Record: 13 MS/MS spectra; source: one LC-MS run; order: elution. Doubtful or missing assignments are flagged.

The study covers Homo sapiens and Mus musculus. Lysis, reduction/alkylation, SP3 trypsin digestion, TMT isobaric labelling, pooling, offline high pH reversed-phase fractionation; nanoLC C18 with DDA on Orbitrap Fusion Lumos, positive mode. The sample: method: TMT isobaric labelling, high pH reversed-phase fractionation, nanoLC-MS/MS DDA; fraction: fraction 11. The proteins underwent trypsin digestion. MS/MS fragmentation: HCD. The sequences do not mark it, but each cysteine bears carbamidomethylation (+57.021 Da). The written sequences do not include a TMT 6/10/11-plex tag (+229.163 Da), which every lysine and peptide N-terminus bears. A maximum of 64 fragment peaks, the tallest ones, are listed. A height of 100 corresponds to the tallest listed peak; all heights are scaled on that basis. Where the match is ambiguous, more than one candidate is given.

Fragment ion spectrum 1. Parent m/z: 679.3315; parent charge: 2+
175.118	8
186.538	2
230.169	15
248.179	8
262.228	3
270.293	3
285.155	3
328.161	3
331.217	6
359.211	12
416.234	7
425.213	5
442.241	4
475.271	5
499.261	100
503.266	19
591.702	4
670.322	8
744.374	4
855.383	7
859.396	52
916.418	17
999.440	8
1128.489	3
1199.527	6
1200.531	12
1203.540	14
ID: EGSP(ox)GADGPP(ox)GR
Conf.: 75%
Could also be: none
Neutral mass: 1356.648 Da
Peaks accounted for: 175.118 y1, 230.169 tag ion, 328.161 y3-17, 331.217 a1, 359.211 b1, 416.234 b2, 425.213 y4-17, 442.241 y4, 475.271 a3, 499.261 y5, 503.266 b3, 670.322 precursor-18(2+), 744.374 b6, 855.383 y9, 859.396 b7, 916.418 b8, 999.440 y11

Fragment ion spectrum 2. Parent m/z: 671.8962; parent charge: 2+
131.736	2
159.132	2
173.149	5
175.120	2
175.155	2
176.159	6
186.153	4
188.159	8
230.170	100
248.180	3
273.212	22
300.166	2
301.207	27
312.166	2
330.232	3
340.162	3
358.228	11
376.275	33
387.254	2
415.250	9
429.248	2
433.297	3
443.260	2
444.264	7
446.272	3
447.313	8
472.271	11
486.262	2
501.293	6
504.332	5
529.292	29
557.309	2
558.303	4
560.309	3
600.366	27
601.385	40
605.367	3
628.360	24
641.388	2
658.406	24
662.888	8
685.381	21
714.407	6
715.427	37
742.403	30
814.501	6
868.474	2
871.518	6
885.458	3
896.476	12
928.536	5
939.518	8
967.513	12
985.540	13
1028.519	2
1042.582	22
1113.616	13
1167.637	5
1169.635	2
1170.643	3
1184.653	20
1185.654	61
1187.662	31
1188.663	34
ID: AGGGGVGGPGAK
Conf.: 99%
Could also be: none
Formula: C52[13C]8H101N15[15N]2O17
Calculated monoisotopic mass: 1341.7770 Da
Cleavages seen: 11 of 11
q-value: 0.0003
Neutral mass: 1341.778 Da
Peaks accounted for: 230.170 tag ion, 273.212 a1, 301.207 b1, 330.232 a2, 358.228 b2, 376.275 y1, 387.254 a3, 415.250 b3, 447.313 y2, 472.271 b4, 501.293 a5, 504.332 y3, 529.292 b5, 600.366 a6, 601.385 y4, 628.360 b6, 658.406 y5, 662.888 precursor-18(2+), 685.381 b7, 714.407 a8, 715.427 y6, 742.403 b8, 814.501 y7, 871.518 y8, 896.476 b10, 928.536 y9, 939.518 a11, 967.513 b11, 1042.582 y11

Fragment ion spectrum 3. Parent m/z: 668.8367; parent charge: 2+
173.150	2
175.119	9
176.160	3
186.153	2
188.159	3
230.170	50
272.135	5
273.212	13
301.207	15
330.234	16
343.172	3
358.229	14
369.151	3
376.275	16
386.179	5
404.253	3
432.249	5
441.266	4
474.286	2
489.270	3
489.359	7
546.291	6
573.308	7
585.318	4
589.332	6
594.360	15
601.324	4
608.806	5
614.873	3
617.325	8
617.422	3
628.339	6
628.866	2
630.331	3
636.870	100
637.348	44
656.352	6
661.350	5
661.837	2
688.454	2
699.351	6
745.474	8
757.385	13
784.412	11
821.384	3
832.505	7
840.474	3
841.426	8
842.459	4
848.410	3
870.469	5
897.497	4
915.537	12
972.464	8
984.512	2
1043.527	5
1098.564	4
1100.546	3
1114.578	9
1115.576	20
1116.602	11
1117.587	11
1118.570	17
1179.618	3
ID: AMGGAM(ox)GINNR
Conf.: 90%
Could also be: none
Formula: C50[13C]4H94N17[15N]O17S2
Calculated monoisotopic mass: 1335.6590 Da
Cleavages seen: 8 of 10
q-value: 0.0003
Neutral mass: 1335.659 Da
Peaks accounted for: 175.119 y1, 230.170 tag ion, 272.135 y2-17, 273.212 a1, 301.207 b1, 386.179 y3-17, 404.253 a2, 432.249 b2, 489.270 b3, 546.291 b4, 573.308 y5, 589.332 a5, 617.325 b5, 656.352 y6-64, 757.385 b7-64, 821.384 b7, 841.426 y9-64, 848.410 y8, 870.469 b8-64, 972.464 y10-64, 984.512 b9-64

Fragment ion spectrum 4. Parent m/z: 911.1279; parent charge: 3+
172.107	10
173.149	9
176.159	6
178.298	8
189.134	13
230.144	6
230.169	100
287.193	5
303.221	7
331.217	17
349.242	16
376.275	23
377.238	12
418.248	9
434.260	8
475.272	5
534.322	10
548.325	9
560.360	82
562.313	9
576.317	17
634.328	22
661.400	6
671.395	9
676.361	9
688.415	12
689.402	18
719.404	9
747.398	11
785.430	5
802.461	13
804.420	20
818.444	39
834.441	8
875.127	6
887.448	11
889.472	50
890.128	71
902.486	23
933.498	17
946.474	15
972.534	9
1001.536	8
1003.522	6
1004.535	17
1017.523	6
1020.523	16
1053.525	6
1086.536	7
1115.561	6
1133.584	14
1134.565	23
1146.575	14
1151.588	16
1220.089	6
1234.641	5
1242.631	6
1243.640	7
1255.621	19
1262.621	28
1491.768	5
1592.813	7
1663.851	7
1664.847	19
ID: TVSISESEEPPLAEPEDEPSK isolated at M+3
Conf.: 65%
Could also be: none
Neutral mass: 2730.362 Da (M+3 peak)
Peaks accounted for: 230.169 tag ion, 303.221 a1, 331.217 b1, 376.275 y1, 560.360 y3, 671.395 y4-18, 689.402 y4, 933.498 b7

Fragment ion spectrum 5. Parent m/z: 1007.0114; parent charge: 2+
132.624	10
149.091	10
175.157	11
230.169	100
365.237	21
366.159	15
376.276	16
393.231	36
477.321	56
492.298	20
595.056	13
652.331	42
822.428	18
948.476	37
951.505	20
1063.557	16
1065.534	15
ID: YVCVAQNPSGDDTK isolated at M+1
Conf.: 85%
Could also be: YVCVAQN(deam)PSGDDTK, 10%
A deamidated peptide is hard to tell from a heavier isotope of the unmodified one.
Formula: C80[13C]8H140N20[15N]2O29S
Calculated monoisotopic mass: 2011.0086 Da
Cleavages seen: 7 of 13
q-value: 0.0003
From protein: Immunoglobulin superfamily member 10 (Igsf10, Q3V1M1)
Neutral mass: 2012.008 Da (M+1 peak)
Peaks accounted for under the best match: 230.169 tag ion, 365.237 a1, 376.276 y1, 393.231 b1, 477.321 y2, 492.298 b2, 652.331 b3, 822.428 b5, 948.476 y7

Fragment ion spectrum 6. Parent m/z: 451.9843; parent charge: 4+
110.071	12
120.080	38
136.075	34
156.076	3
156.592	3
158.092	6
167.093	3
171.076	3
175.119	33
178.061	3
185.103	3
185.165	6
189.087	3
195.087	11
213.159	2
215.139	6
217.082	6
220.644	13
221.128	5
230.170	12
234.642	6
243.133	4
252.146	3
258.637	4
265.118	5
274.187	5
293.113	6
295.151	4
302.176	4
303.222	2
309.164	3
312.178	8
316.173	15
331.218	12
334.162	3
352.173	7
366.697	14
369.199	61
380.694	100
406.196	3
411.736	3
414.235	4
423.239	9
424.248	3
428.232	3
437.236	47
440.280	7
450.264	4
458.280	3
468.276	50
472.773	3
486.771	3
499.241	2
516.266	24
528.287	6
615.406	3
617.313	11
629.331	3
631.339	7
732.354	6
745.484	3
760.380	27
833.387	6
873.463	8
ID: THYELVTDTFGHR
Conf.: 99%
Could also be: none
Formula: C78[13C]4H122N21[15N]O24
Calculated monoisotopic mass: 1803.9107 Da
Cleavages seen: 11 of 12
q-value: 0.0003
From protein: RNA-binding protein 15 (Rbm15, Q0VBL3)
Neutral mass: 1803.908 Da
Peaks accounted for: 110.071 imm. H, 120.080 imm. F, 136.075 imm. Y, 156.592 y2(2+), 158.092 y1-17, 167.093 int GH-28, 175.119 y1, 185.103 y3(2+), 185.165 int LV-28, 189.087 int TD-28, 195.087 int GH, 213.159 int LV, 215.139 int EL-28, 217.082 int TD, 230.170 tag ion, 234.642 b2(2+), 243.133 int EL, 258.637 y4(2+), 265.118 int YE-28, 293.113 int YE, 295.151 y2-17, 303.222 a1, 309.164 y5(2+), 312.178 y2, 316.173 b3(2+), 331.218 b1, 352.173 y3-17, 369.199 y3, 380.694 b4(2+), 406.196 int YEL, 428.232 b5-18(2+), 437.236 b5(2+), 440.280 a2, 450.264 b2-18, 468.276 b2, 486.771 b6(2+), 499.241 y4-17, 516.266 y4, 528.287 b7-18(2+), 617.313 y5, 631.339 b3, 760.380 b4, 833.387 y7, 873.463 b5

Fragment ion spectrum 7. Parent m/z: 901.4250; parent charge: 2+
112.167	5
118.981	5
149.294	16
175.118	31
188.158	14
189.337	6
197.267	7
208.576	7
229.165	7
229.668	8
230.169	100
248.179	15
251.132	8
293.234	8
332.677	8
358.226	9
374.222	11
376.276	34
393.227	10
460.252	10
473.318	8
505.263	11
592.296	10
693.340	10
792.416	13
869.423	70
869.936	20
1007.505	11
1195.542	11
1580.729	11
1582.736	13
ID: SGMSTVTGGMGM(ox)GLDR
Conf.: 55%
Could also be: SGMSTVTGGM(ox)GMGLDR, 45%
The doubt is over which residue is modified.
From protein: Myelin expression factor 2 (Myef2, Q8C854)
Neutral mass: 1800.835 Da
Peaks accounted for under the best match: 175.118 y1, 230.169 tag ion, 374.222 b2, 460.252 y4, 505.263 b3, 592.296 b4, 693.340 b5, 792.416 b6, 869.423 precursor-64(2+), 1007.505 b9, 1195.542 b11

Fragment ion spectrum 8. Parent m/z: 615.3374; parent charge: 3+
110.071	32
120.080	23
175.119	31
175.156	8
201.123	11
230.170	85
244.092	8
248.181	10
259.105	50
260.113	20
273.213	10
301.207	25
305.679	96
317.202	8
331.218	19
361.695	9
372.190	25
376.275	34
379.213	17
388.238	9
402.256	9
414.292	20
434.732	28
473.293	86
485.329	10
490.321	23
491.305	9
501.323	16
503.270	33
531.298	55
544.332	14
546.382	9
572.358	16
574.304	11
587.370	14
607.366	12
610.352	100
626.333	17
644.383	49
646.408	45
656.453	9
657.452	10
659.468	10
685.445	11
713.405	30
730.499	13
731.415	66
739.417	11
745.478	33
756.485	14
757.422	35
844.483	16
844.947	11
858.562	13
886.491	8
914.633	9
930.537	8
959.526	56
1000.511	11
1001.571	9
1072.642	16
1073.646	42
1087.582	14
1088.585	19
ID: TAELSLDQFHD(-h2o)K
Conf.: 90%
Could also be: none
Formula: C77[13C]8H132N18[15N]2O25
Calculated monoisotopic mass: 1842.9882 Da
Cleavages seen: 11 of 11
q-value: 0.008
From protein: Calnexin (Canx, P35564)
Neutral mass: 1842.990 Da
Peaks accounted for: 110.071 imm. H, 120.080 imm. F, 201.123 int LS, 230.170 tag ion, 244.092 int DQ, 305.679 y3(2+), 331.218 b1, 376.275 y1, 379.213 y4(2+), 402.256 b2, 434.732 y5-17(2+), 473.293 y2, 531.298 b3, 610.352 y3, 644.383 b4, 713.405 b5-18, 731.415 b5, 757.422 y4, 959.526 b7, 1000.511 y6, 1087.582 b8, 1088.585 b8 isotope

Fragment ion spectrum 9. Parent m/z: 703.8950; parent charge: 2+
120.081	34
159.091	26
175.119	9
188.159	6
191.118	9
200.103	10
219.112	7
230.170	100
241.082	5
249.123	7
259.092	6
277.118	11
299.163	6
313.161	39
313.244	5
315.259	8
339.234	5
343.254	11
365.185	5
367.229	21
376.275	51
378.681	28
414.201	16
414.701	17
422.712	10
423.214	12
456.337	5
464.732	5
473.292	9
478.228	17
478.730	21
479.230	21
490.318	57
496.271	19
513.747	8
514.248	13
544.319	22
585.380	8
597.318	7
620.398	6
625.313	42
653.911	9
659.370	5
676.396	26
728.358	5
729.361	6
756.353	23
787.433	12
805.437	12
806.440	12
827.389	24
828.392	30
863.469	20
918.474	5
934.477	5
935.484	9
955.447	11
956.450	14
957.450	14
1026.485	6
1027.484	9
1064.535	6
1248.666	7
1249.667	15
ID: LLEYDLQQR
Conf.: 60%
Could also be: none
Neutral mass: 1405.775 Da
Peaks accounted for: 175.119 y1, 230.170 tag ion, 315.259 a1, 343.254 b1, 456.337 b2, 544.319 y4, 585.380 b3, 863.469 b5, 1064.535 y8

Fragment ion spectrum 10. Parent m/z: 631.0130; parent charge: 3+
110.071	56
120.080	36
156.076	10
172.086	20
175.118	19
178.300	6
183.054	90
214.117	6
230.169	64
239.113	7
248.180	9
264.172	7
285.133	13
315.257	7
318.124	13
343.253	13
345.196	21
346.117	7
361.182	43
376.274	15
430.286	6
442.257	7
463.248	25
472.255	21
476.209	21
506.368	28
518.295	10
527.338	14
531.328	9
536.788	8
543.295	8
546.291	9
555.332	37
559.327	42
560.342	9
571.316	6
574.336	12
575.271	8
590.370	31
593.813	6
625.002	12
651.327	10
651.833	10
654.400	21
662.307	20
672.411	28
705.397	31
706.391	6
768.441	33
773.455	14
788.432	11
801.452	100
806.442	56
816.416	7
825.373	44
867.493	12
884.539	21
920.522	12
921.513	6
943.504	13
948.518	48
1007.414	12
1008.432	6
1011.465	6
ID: ISELEFHTDKVD
Conf.: 99%
Could also be: none
Formula: C79[13C]8H137N17[15N]2O27
Calculated monoisotopic mass: 1890.0140 Da
Cleavages seen: 9 of 11
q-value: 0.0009
Neutral mass: 1890.017 Da
Peaks accounted for: 110.071 imm. H, 120.080 imm. F, 230.169 tag ion, 239.113 int HT, 285.133 int FH, 315.257 a1, 343.253 b1, 430.286 b2, 463.248 y6-18(2+), 472.255 y6(2+), 531.328 a3, 536.788 y7-18(2+), 543.295 b7(2+), 559.327 b3, 574.336 int TDK, 590.370 y3, 593.813 b8(2+), 625.002 precursor-18(3+), 651.327 b9(2+), 651.833 b9(2+) isotope, 654.400 b4-18, 672.411 b4, 705.397 y4, 773.455 a5, 788.432 y5-18, 801.452 b5, 806.442 y5, 920.522 a6, 943.504 y6, 948.518 b6

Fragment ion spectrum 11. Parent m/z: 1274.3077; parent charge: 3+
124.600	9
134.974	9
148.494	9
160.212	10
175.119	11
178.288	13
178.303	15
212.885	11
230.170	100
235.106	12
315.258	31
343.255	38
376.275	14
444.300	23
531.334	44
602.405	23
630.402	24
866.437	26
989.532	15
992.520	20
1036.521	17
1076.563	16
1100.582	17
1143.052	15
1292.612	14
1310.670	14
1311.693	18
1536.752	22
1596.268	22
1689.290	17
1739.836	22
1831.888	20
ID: ITSVSTGNLCTEEQSPPPRPEAYPIPTQTYTR isolated at M+1
Conf.: 90%
Could also be: none
Formula: C163[13C]4H264N43[15N]O56S
Calculated monoisotopic mass: 3818.8988 Da
Cleavages seen: 11 of 31
From protein: Afadin (Afdn, Q9QZQ1)
Neutral mass: 3819.901 Da (M+1 peak)
Peaks accounted for: 175.119 y1, 230.170 tag ion, 235.106 int AY, 315.258 a1, 343.255 b1, 444.300 b2, 531.334 b3, 602.405 a4, 630.402 b4, 866.437 y7, 989.532 b8, 992.520 y17(2+), 1076.563 y9, 1310.670 y11, 1536.752 y13

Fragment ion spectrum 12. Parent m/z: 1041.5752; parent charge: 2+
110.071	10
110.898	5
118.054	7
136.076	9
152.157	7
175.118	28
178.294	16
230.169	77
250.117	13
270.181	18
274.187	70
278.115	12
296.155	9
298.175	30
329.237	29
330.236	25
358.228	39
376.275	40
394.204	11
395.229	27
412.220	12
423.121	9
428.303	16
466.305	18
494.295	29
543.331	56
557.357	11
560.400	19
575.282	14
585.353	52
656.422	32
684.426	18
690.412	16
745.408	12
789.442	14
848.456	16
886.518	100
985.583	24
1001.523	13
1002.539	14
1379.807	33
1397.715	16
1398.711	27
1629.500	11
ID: QINVPALDTVVTPDDVR isolated at M+1
Conf.: 85%
Could also be: none
Formula: C88[13C]4H154N23[15N]O30
Calculated monoisotopic mass: 2080.1367 Da
Cleavages seen: 7 of 16
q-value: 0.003
Neutral mass: 2081.136 Da (M+1 peak)
Peaks accounted for: 175.118 y1, 230.169 tag ion, 274.187 y2, 298.175 int VTP, 330.236 a1, 358.228 b1, 557.357 a3, 585.353 b3, 684.426 b4, 1001.523 y9, 1379.807 b11, 1397.715 y13, 1398.711 y13 isotope

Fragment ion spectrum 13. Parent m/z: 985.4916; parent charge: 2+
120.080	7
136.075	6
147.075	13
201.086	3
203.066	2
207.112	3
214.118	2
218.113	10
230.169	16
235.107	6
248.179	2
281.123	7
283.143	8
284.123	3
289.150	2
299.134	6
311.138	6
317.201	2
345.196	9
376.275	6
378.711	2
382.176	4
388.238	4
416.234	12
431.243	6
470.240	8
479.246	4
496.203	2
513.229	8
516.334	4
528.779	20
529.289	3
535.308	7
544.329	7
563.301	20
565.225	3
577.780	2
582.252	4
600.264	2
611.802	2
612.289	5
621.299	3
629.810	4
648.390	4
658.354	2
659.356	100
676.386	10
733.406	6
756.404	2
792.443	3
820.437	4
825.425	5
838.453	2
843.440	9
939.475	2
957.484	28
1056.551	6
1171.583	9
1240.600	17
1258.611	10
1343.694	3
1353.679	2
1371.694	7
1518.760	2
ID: SNLDPSNVDSLFYAAQ
Conf.: 99%
Could also be: none
Formula: C84[13C]4H133N20[15N]O30
Calculated monoisotopic mass: 1968.9632 Da
Cleavages seen: 15 of 15
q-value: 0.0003
Neutral mass: 1968.969 Da
Peaks accounted for: 120.080 imm. F, 136.075 imm. Y, 147.075 y1, 201.086 y2-17, 203.066 int DS, 207.112 int YA-28, 214.118 int NV, 218.113 y2, 230.169 tag ion, 235.107 int YA, 281.123 int PSN-18, 283.143 int FY-28, 289.150 y3, 299.134 int PSN, 311.138 int FY, 317.201 b1, 382.176 int FYA, 431.243 b2, 513.229 int PSNVD, 516.334 a3, 544.329 b3, 582.252 y5-17, 600.264 int PSNVDS, 659.356 b4, 756.404 b5, 825.425 b6-18, 843.440 b6, 939.475 b7-18, 957.484 b7, 1056.551 b8, 1171.583 b9, 1240.600 b10-18, 1258.611 b10, 1343.694 a11, 1353.679 b11-18, 1371.694 b11, 1518.760 b12